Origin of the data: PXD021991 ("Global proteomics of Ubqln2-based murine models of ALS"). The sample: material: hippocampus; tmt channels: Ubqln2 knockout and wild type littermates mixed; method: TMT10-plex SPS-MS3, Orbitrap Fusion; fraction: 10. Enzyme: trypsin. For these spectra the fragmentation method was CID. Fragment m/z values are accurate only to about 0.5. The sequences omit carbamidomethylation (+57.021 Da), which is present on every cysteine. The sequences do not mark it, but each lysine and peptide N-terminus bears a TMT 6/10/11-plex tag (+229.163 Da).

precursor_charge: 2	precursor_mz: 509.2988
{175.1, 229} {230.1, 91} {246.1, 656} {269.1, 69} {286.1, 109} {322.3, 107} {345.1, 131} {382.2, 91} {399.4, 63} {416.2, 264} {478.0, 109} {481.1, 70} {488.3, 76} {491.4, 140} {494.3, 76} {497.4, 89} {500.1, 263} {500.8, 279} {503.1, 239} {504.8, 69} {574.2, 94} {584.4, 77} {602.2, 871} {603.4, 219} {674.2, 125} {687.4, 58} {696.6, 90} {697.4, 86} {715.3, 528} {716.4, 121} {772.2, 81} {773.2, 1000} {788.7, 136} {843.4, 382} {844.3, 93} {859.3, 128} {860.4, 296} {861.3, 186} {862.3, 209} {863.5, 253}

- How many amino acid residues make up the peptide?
  Length: 7 residues.

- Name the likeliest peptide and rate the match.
  GESVLQR (0.95)

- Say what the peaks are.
  y(5) at 602.2, b(5) at 715.3, b(6) at 843.4, b(2) or y(3) at 416.2, p-18^2 at 500.1, b(3) at 503.1, y(1) at 175.1, y(5) isotope at 603.4, b(5) isotope at 716.4, y(2)-17 at 286.1, b(6) isotope at 844.3, a(5) at 687.4